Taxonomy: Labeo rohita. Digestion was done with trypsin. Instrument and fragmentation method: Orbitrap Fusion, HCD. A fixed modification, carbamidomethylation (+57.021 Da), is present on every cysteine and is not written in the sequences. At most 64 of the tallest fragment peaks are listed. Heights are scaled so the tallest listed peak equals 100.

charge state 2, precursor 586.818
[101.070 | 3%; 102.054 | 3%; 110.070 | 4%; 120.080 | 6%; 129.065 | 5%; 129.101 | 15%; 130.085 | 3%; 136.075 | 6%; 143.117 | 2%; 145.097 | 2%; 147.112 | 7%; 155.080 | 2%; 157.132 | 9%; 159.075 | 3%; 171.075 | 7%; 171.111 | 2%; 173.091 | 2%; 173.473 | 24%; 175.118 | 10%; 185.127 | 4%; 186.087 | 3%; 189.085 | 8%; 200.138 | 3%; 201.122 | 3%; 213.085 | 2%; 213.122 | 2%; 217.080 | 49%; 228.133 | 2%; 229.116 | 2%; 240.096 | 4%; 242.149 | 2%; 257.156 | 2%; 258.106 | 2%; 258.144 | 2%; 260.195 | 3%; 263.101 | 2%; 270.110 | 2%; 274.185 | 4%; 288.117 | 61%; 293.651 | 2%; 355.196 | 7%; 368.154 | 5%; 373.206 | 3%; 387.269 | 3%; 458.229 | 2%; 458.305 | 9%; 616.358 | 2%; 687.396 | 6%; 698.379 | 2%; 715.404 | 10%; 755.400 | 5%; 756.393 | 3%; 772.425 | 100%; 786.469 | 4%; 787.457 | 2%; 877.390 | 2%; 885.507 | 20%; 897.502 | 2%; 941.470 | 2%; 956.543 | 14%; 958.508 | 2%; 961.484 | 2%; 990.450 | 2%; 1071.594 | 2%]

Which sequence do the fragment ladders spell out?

At charge 2+, a precursor m/z of 586.818 gives a neutral mass of 1171.621 Da.

Series: y; read from: C-terminus; start: water plus a proton (19.018):
y1 175.118: +156.100 = R
y2 274.185: +99.067 = V
y3 387.269: +113.084 = L/I
y4 458.305: +71.036 = A
y6 715.404: +257.099 = possibly A + W, or C(+57.02) + P, or E + Q (order not shown)
y7 772.425: +57.021 = G
y8 885.507: +113.082 = L/I
y9 956.543: +71.036 = A
Subtracting the last y ion from MH+: 216.09 = possibly D + T, or E + S (order not shown)

b fragments, read from the N-terminus, starting with one proton (1.007):
b2 217.080: +216.073 = possibly D + T, or E + S (order not shown)
b3 288.117: +71.037 = A

Reading, N- to C-terminus: <gap 216.073>ALG<gap 257.099>ALVR (unresolved stretches are given as masses). L = Leu or Ile.

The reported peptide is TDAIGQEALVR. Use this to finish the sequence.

216.073 Da is TD, whose residues add up to 216.075.
257.099 Da is QE, whose residues add up to 257.101.
The whole peptide comes to 1171.620 Da, against 1171.621 measured.

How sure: 0.99
Peak labels: 101.070 immonium Q | 102.054 immonium E | 143.117 int IG-CO | 157.132 int AI-CO | 171.111 int IG | 175.118 y1 | 185.127 int AI | 186.087 int GQ | 189.085 a2 | 217.080 b2 | 240.096 int QE-H2O | 242.149 int AIG | 257.156 y2-NH3 | 258.106 int QE | 270.110 b3-H2O | 274.185 y2 | 288.117 b3 | 387.269 y3 | 458.305 y4 | 698.379 y6-NH3 | 715.404 y6 | 755.400 y7-NH3 | 772.425 y7 | 885.507 y8 | 956.543 y9